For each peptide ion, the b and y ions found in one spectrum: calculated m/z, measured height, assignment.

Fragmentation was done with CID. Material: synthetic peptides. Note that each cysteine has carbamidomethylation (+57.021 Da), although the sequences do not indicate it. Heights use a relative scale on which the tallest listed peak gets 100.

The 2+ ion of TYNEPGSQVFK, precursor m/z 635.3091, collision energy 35
265.118	11	b2
294.181	4	y2
379.161	4	b3
381.711	1	y7^2
393.250	2	y3
446.232	1	y8^2
503.254	7	y9^2
508.204	37	b4
521.308	2	y4
584.785	3	y10^2
605.257	1	b5
608.340	1	y5
662.278	1	b6
665.362	3	y6
749.310	1	b7
762.414	100	y7
877.369	1	b8
891.457	12	y8
976.437	4	b9
1005.500	40	y9
1123.505	4	b10
1168.563	1	y10

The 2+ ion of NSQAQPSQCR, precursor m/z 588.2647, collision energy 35
175.119	1	y1
202.082	6	b2
324.150	1	y5^2
330.141	9	b3
335.150	6	y2
388.179	2	y6^2
401.178	20	b4
463.208	1	y3
487.727	6	y8^2
529.237	25	b5
531.243	13	y9^2
550.240	10	y4
626.289	2	b6
647.293	100	y5
713.321	1	b7
775.352	15	y6
841.380	6	b8
846.389	17	y7
974.447	3	y8
1001.411	2	b9
1061.479	1	y9

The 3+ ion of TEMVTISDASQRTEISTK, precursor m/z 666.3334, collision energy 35
231.098	10	b2
248.160	1	y2
289.163	1	y5^2
335.193	1	y3
362.138	7	b3
417.738	1	y7^2
448.277	1	y4
461.206	6	b4
481.767	1	y8^2
525.283	1	y9^2
560.801	9	y10^2
562.254	3	b5
577.319	1	y5
618.315	5	y11^2
660.317	4	b12^2
661.831	1	y12^2
675.338	1	b6
678.367	1	y6
718.373	12	y13^2
762.370	1	b7
768.897	54	y14^2
775.362	1	b14^2
818.431	31	y15^2
834.468	2	y7
875.420	3	b16^2
877.397	1	b8
883.951	100	y16^2
948.434	1	b9
948.473	1	y17^2
962.527	1	y8
1035.466	1	b10
1049.559	1	y9
1120.596	1	y10
1235.623	1	y11

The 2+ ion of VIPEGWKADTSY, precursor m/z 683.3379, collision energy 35
213.160	1	b2
269.113	1	y2
310.213	1	b3
370.161	1	y3
435.703	1	y7^2
439.255	1	b4
464.214	1	y8^2
485.188	1	y4
496.277	1	b5
498.761	1	b9^2
549.285	1	b10^2
556.225	2	y5
577.262	100	y10^2
592.801	2	b11^2
633.804	1	y11^2
810.451	1	b7
870.399	1	y7
881.488	1	b8
927.421	1	y8
996.515	1	b9
1056.463	1	y9
1097.563	1	b10
1153.516	6	y10
1184.595	1	b11

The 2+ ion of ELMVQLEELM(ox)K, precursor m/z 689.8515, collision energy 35
243.134	9	b2
294.148	8	y2
374.174	15	b3
389.704	1	y6^2
407.232	14	y3
453.734	2	y7^2
473.243	14	b4
503.268	10	y8^2
536.275	51	y4
568.788	25	y9^2
601.301	14	b5
625.330	2	y10^2
665.317	61	y5
714.385	15	b6
778.401	62	y6
843.428	19	b7
906.460	100	y7
972.471	8	b8
1005.529	39	y8
1085.555	6	b9
1136.569	23	y9
1232.590	17	b10
1249.653	1	y10

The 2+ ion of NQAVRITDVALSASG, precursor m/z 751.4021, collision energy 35
234.108	2	y3
243.109	3	b2
314.146	4	b3
321.140	11	y4
392.227	1	b7^2
413.214	3	b4
434.225	17	y5
449.741	3	b8^2
499.275	6	b9^2
505.262	33	y6
534.793	44	b10^2
545.299	3	y11^2
569.315	58	b5
591.336	54	b11^2
604.330	10	y7
630.351	4	y13^2
634.852	38	b12^2
670.370	36	b13^2
682.399	18	b6
694.381	11	y14^2
713.886	66	b14^2
719.357	28	y8
783.447	21	b7
820.405	5	y9
898.474	16	b8
933.489	2	y10
997.543	100	b9
1068.580	58	b10
1089.590	7	y11
1181.664	63	b11
1188.658	2	y12
1259.695	4	y13
1268.696	10	b12
1339.733	1	b13

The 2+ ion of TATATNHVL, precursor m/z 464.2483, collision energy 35
132.102	1	y1
173.092	33	b2
231.170	2	y2
274.140	11	b3
292.164	1	y5^2
345.177	6	b4
349.167	2	b7^2
368.229	4	y3
378.206	36	y7^2
398.701	39	b8^2
413.725	3	y8^2
446.225	35	b5
482.272	23	y4
560.267	1	b6
583.320	30	y5
654.357	29	y6
697.326	5	b7
755.405	100	y7
796.395	13	b8
826.442	1	y8